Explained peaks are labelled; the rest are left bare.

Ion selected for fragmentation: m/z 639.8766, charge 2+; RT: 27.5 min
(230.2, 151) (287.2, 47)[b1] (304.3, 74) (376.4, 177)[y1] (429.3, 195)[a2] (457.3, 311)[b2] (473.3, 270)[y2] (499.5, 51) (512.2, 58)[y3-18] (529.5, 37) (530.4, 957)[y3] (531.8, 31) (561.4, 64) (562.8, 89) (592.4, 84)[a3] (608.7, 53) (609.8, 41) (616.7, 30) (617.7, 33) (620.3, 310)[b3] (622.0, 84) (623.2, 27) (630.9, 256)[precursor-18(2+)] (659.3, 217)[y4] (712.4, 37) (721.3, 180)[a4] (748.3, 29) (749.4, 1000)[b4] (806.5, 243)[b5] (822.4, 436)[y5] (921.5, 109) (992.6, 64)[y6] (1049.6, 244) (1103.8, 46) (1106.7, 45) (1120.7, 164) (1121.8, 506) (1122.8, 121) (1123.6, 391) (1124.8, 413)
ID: [+229.1629]-GK[+42.0106]YEGPK[+229.1629] (confidence 0.99)
Chemical formula: C53[13C]8H97N11[15N]2O16; Precursor mass error: +0.1 ppm; Explained intensity: 63%; Cleavages seen: 6 of 6; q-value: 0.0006; Order taken from the database: none

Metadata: Sample organism: Homo sapiens. Cell lysates digested, acetyl-lysine peptides enriched with an antibody, TMT-10plex labelled with a pooled bridge channel, analysed by LC-MS/MS on an Orbitrap Fusion. Proteins were cut into peptides with trypsin. The mass spectrometer used was Orbitrap Fusion, with CID as the fragmentation method. Fragments were measured at unit resolution, so match them within 0.5 m/z.